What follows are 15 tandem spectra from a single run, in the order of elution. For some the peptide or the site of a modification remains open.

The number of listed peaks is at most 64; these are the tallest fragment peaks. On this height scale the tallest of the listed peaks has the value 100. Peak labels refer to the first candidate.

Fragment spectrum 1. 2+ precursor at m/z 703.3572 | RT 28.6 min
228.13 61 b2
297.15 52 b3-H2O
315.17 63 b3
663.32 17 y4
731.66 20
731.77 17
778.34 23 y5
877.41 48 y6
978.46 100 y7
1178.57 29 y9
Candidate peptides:
1) INSITVDNC(cam)K(gg)K, probable
PTMs: carbamidomethylation on C9 and a diglycine remnant of ubiquitin on K10 | Calculated monoisotopic mass: 1404.7031 Da | Precursor error: -2.3 ppm | Backbone bonds with an ion: 6 of 10

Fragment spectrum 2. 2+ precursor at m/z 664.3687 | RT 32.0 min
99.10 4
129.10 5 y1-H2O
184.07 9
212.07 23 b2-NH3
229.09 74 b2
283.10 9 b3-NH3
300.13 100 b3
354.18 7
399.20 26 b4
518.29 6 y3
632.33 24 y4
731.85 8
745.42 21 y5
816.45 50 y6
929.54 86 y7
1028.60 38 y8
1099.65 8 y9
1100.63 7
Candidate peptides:
1) NNAVIAINK(gg)EK, secure
PTMs: a diglycine remnant of ubiquitin on K9 | Calculated monoisotopic mass: 1326.7256 Da | Precursor error: -2.0 ppm | Backbone bonds with an ion: 7 of 10

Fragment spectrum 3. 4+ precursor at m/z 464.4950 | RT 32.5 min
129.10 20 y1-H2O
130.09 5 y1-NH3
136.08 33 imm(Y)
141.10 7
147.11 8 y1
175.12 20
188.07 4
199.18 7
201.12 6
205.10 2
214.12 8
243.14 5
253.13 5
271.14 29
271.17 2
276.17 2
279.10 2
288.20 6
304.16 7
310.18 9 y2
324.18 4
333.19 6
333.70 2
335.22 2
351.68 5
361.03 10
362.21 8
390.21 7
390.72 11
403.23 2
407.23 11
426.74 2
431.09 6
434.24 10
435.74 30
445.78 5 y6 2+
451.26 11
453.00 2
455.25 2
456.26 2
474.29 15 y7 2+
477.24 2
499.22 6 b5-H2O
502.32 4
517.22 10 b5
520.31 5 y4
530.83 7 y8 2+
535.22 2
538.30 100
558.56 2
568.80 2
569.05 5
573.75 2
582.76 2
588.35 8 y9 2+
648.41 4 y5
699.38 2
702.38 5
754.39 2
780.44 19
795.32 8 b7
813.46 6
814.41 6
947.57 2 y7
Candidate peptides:
1) KDEGSYDLGK(gg)KPIYK, probable
2) KDEGSYDLGKK(gg)PIYK, outside chance
The doubt is over which residue is modified.
PTMs: a diglycine remnant of ubiquitin on K10 | Calculated monoisotopic mass: 1853.9523 Da | Precursor error: -0.8 ppm | Backbone bonds with an ion: 9 of 14

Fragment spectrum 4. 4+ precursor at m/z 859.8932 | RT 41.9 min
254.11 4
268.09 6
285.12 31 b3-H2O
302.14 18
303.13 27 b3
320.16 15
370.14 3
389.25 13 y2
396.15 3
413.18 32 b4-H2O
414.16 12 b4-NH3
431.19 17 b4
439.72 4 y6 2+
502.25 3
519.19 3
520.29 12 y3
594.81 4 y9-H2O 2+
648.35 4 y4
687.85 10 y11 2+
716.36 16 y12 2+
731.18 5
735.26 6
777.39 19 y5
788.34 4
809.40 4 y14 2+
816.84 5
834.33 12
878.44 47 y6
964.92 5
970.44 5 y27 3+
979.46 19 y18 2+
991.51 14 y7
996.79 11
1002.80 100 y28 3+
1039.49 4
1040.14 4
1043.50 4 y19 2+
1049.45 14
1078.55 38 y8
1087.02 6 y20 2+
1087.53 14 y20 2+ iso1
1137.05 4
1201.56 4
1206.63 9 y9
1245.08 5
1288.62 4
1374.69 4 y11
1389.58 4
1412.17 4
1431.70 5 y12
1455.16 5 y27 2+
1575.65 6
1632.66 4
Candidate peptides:
1) SNTQPSSC(cam)SSEVSKPDGAGEGPAQSLTEQMK(gg)K, secure
PTMs: carbamidomethylation on C8 and a diglycine remnant of ubiquitin on K31 | Calculated monoisotopic mass: 3435.5518 Da | Precursor error: -2.4 ppm | Backbone bonds with an ion: 17 of 31

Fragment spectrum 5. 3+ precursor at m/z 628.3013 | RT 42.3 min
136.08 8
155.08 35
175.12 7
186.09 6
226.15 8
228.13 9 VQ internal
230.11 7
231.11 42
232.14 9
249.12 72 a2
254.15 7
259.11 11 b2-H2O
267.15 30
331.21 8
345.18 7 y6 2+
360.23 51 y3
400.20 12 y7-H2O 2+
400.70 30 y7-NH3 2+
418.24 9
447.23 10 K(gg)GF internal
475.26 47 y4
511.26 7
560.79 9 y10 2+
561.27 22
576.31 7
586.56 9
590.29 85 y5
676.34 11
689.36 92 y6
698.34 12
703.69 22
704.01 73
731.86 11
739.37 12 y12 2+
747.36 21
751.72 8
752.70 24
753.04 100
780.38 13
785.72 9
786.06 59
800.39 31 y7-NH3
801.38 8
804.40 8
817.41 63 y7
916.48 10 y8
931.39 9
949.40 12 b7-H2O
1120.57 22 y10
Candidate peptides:
1) EFEDK(gg)GFVQVDDGRK, secure
PTMs: a diglycine remnant of ubiquitin on K5 | Calculated monoisotopic mass: 1881.8857 Da | Precursor error: -1.9 ppm | Backbone bonds with an ion: 8 of 14

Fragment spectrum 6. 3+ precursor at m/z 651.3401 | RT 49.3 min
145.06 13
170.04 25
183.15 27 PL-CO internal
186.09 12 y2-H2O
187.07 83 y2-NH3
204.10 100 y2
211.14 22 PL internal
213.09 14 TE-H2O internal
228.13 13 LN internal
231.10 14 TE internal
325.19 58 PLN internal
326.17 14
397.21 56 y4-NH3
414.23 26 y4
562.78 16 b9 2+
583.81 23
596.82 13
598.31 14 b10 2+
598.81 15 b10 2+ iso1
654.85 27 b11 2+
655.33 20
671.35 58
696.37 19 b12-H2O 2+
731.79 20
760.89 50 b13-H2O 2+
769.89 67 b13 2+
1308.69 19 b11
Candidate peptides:
1) K(gg)PENNAKVEALTEPLNA, favoured
2) KPENNAK(gg)VEALTEPLNA, outside chance
The doubt is over which residue is modified.

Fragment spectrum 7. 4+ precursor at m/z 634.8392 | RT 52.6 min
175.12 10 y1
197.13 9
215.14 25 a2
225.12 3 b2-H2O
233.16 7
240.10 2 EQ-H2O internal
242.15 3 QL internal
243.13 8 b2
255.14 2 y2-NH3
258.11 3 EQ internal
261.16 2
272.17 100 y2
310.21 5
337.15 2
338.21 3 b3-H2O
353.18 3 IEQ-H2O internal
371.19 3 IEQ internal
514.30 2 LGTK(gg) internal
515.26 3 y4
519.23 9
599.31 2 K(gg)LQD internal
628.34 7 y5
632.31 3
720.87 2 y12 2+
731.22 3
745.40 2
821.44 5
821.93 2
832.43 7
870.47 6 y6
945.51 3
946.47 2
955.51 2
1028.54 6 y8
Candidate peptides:
1) ELIEQLQNKPSDLGTK(gg)LQDPR, probable
PTMs: a diglycine remnant of ubiquitin on K16 | Calculated monoisotopic mass: 2535.3293 Da | Precursor error: -0.6 ppm | Backbone bonds with an ion: 8 of 20

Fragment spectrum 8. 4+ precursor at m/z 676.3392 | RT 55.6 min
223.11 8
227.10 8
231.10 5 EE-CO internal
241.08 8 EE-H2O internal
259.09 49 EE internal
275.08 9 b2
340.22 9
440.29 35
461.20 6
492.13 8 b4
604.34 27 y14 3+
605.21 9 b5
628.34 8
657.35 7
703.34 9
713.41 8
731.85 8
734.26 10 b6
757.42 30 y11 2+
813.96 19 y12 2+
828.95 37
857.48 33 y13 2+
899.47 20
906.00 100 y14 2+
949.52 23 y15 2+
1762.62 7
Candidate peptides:
1) NC(cam)GC(cam)LEASPSLEQLREENLK(gg)LK, probable
PTMs: carbamidomethylation on C2, carbamidomethylation on C4 and a diglycine remnant of ubiquitin on K20 | Calculated monoisotopic mass: 2701.3163 Da | Precursor error: +4.2 ppm | Backbone bonds with an ion: 9 of 21

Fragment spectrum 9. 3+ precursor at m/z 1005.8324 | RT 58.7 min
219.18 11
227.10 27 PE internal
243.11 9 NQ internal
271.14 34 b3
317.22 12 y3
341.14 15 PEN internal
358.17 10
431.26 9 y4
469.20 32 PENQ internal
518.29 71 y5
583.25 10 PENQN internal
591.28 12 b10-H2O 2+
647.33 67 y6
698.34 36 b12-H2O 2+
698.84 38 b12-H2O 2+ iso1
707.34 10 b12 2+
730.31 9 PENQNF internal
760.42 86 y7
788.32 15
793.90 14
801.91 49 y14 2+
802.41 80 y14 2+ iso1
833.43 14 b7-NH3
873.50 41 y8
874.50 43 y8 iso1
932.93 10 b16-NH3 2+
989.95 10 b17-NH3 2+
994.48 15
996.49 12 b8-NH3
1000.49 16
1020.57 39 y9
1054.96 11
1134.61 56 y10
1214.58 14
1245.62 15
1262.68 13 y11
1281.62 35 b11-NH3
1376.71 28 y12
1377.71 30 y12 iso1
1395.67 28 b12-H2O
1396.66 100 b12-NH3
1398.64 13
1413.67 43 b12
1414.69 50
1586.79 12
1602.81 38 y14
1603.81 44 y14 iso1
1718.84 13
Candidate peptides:
1) QAALK(gg)SHYADVDPENQNFLLESNLGK, probable
PTMs: a diglycine remnant of ubiquitin on K5 | Calculated monoisotopic mass: 3014.4734 Da | Precursor error: +0.7 ppm | Backbone bonds with an ion: 12 of 25

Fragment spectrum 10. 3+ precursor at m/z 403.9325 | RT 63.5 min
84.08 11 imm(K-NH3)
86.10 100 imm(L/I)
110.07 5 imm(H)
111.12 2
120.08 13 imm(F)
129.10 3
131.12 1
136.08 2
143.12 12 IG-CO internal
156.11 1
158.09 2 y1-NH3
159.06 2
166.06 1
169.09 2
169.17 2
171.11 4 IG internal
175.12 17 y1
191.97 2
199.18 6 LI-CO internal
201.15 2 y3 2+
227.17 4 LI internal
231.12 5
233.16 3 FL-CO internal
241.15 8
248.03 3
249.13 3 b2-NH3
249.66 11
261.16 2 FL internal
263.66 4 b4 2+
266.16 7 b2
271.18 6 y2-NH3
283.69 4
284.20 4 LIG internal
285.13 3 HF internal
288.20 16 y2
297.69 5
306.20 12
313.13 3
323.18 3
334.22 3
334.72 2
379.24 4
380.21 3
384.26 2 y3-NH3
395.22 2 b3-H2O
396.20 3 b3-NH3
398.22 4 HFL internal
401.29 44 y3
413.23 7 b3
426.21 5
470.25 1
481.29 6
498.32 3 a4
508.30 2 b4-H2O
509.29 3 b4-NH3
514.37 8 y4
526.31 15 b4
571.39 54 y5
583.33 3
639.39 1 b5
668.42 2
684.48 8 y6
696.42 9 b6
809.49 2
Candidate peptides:
1) KHFLIGILLR, secure
PTMs: none | Calculated monoisotopic mass: 1208.7757 Da | Precursor error: -0.1 ppm | Backbone bonds with an ion: 8 of 9

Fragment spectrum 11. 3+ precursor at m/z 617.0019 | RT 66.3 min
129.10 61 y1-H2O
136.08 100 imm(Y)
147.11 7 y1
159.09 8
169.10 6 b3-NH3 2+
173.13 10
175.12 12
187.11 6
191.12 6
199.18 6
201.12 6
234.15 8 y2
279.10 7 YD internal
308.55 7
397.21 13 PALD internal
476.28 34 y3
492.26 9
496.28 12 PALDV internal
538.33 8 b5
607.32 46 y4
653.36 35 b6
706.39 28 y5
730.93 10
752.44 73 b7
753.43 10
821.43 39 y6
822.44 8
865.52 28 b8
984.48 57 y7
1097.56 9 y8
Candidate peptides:
1) KQPALDVLYDVMK(gg)SK, secure
PTMs: a diglycine remnant of ubiquitin on K13 | Calculated monoisotopic mass: 1847.9815 Da | Precursor error: +1.3 ppm | Backbone bonds with an ion: 10 of 14

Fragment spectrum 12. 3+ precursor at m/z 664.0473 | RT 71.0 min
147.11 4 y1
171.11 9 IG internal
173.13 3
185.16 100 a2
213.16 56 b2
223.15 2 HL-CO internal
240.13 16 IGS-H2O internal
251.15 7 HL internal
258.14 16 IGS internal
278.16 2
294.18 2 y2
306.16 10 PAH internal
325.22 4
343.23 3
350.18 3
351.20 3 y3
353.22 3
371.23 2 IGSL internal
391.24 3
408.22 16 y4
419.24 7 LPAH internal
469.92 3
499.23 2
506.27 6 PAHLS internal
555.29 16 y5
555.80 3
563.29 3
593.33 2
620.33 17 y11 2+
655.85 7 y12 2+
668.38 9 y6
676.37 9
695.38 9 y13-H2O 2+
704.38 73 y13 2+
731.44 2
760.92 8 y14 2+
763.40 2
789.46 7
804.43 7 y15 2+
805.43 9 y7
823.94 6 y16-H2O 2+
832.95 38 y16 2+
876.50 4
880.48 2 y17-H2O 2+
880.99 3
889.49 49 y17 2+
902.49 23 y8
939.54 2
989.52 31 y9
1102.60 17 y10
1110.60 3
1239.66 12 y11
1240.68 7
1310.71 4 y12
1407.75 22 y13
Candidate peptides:
1) LVIGSLPAHLSPHLFGGFK, secure
PTMs: none | Calculated monoisotopic mass: 1989.1200 Da | Precursor error: +0.0 ppm | Backbone bonds with an ion: 17 of 18

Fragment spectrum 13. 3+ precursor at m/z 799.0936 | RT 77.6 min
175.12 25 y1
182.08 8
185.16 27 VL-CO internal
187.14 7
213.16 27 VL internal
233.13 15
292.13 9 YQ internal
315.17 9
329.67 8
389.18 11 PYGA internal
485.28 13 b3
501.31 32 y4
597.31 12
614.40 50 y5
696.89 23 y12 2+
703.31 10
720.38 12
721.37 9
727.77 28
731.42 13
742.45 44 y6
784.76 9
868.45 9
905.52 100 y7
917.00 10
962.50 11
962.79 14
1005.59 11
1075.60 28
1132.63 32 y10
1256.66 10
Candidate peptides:
1) ELK(gg)ELFEPYGAVYQINVLR, probable
PTMs: a diglycine remnant of ubiquitin on K3 | Calculated monoisotopic mass: 2394.2583 Da | Precursor error: +0.3 ppm | Backbone bonds with an ion: 8 of 18

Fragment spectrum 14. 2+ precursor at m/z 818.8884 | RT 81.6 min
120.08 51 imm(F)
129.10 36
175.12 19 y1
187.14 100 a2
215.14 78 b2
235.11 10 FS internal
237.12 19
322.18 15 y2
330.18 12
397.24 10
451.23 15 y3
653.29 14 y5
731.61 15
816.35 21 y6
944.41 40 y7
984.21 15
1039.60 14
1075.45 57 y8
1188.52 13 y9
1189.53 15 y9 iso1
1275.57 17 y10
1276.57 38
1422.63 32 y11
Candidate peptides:
1) TLFSLMQYSDEFR, secure
PTMs: none | Calculated monoisotopic mass: 1635.7603 Da | Precursor error: +1.2 ppm | Backbone bonds with an ion: 10 of 12

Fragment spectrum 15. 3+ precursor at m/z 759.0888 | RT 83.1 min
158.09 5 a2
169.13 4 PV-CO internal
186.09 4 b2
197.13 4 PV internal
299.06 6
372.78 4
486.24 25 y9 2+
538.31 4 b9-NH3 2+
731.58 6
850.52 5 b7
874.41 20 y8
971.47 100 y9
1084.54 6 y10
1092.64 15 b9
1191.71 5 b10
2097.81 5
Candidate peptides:
1) NALK(gg)LPVLEVLPGGGWDNLR, probable
PTMs: a diglycine remnant of ubiquitin on K4 | Calculated monoisotopic mass: 2274.2485 Da | Precursor error: -1.7 ppm | Backbone bonds with an ion: 6 of 19

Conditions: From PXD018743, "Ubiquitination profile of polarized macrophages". Species: Mus musculus. The proteins underwent trypsin digestion. The peptide ions were fragmented by HCD; the mass spectrometer was Q Exactive.